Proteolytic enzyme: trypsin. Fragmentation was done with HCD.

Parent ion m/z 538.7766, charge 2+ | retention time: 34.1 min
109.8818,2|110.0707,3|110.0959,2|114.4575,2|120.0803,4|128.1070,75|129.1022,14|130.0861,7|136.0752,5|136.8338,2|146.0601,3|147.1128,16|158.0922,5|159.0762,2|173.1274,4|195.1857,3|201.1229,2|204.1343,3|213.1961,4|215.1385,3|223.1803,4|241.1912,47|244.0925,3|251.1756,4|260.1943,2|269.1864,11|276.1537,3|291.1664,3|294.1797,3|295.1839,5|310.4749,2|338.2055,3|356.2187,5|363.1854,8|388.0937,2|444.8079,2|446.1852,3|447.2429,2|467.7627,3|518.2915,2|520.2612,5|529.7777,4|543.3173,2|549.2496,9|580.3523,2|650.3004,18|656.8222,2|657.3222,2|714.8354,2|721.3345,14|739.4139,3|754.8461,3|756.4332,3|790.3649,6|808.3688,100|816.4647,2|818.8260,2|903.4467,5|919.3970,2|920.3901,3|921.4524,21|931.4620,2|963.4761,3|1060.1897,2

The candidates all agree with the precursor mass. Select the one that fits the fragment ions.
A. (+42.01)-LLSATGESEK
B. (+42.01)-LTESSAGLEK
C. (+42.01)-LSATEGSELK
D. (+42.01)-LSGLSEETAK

(+42.01)-LLSATGESEK, choice A. Matched b and y fragment ions: 10 for A, 3 for B, 3 for C and 2 for D.

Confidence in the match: 0.99
Peak identities: 147.1128 -> y(1), 276.1537 -> y(2), 363.1854 -> y(3), 549.2496 -> y(5), 650.3004 -> y(6), 721.3345 -> y(7), 808.3688 -> y(8), 921.4524 -> y(9), 269.1864 -> b(2), 356.2187 -> b(3), 129.1022 -> y(1)-H2O, 130.0861 -> y(1)-NH3, 790.3649 -> y(8)-H2O, 903.4467 -> y(9)-H2O, 251.1756 -> b(2)-H2O, 338.2055 -> b(3)-H2O, 128.1070 -> a(1), 241.1912 -> a(2), 529.7777 -> prec-H2O 2+, 159.0762 -> int(SA), 173.1274 -> int(LS-CO), 201.1229 -> int(LS)